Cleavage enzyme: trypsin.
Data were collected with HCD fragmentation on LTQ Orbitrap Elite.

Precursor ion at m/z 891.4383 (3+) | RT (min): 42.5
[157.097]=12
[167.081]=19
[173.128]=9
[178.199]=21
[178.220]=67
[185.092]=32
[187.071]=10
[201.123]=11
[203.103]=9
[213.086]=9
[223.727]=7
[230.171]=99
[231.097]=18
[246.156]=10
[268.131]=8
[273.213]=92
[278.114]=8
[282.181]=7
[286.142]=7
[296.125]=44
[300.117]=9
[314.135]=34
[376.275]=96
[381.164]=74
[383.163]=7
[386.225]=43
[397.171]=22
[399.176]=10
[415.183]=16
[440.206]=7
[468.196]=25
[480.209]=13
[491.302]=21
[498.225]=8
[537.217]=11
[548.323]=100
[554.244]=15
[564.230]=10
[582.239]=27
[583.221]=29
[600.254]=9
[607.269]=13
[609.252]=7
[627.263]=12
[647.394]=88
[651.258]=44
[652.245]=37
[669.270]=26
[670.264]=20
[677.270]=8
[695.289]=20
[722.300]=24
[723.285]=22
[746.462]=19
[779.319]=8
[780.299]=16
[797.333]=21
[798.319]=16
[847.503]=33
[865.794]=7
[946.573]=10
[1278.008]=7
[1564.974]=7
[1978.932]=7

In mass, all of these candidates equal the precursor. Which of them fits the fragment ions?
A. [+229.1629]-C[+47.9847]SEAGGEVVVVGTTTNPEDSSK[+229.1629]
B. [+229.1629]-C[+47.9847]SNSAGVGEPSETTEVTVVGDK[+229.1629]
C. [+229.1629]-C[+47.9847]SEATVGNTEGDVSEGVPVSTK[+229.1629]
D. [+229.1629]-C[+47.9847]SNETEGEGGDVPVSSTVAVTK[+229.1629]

B, i.e. [+229.1629]-C[+47.9847]SNSAGVGEPSETTEVTVVGDK[+229.1629].

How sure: 90%
Peaks accounted for: 157.097 = int(GV), 167.081 = int(PS-H2O), 173.128 = int(VT-CO), 185.092 = int(PS), 187.071 = int(GE), 201.123 = int(VT), 203.103 = int(TT), 213.086 = int(ET-H2O), 230.171 = whole tag, 231.097 = int(ET), 246.156 = y(2)++, 268.131 = int(VGE-H2O), 286.142 = int(VGE), 296.125 = int(EPS-H2O), 314.135 = int(EPS), 376.275 = y(1), 381.164 = b(1), 415.183 = int(PSET), 440.206 = a(2), 468.196 = b(2), 491.302 = y(2), 548.323 = y(3), 554.244 = a(3), 564.230 = b(3)-H2O, 582.239 = b(3), 647.394 = y(4), 651.258 = b(4)-H2O, 652.245 = b(4)-NH3, 669.270 = b(4), 722.300 = b(5)-H2O, 723.285 = b(5)-NH3, 746.462 = y(5), 779.319 = b(6)-H2O, 780.299 = b(6)-NH3, 797.333 = b(6), 847.503 = y(6), 946.573 = y(7)